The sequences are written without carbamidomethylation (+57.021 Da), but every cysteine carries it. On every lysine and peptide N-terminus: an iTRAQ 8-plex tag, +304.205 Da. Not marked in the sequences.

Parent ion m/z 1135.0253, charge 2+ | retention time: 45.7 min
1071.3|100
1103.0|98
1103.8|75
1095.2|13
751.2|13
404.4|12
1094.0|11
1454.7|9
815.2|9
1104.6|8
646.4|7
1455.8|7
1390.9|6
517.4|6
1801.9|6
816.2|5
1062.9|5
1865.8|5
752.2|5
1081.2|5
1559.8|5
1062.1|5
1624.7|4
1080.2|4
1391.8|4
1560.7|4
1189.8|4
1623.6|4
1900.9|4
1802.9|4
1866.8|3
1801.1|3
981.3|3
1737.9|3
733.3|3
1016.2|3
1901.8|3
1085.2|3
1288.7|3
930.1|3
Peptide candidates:
1. VLESTM(ox)VCVDNSEYM(ox)R: 90%
Modified residues: oxidation on M6 and oxidation on M15
Monoisotopic mass: 2268.0379 Da
Explained intensity: 16%
Bond coverage: 6 of 15
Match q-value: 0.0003
From protein: 26S proteasome non-ATPase regulatory subunit 4 (Psmd4, A6K2U1)
Position in protein: 2-17
Peak identities: {"b(1)": 404.4, "b(10)": 1454.7, "y(6)": 815.2, "b(3)": 646.4, "b(10)+i": 1455.8, "b(2)": 517.4, "y(6)+i": 816.2, "y(15)": 1865.8, "y(13)+i": 1624.7, "y(13)": 1623.6, "y(15)+i": 1866.8, "b(4)": 733.3, "y(10)": 1288.7}

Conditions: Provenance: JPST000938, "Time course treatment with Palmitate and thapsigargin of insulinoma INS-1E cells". Taxon: Rattus rattus. Conditions of this sample: material: INS-1E insulinoma cells; strain: INS-1E. Digestion protease: trypsin. Measured on LTQ Orbitrap Velos (CID). Fragment masses are of low resolution, good to about 0.5 m/z.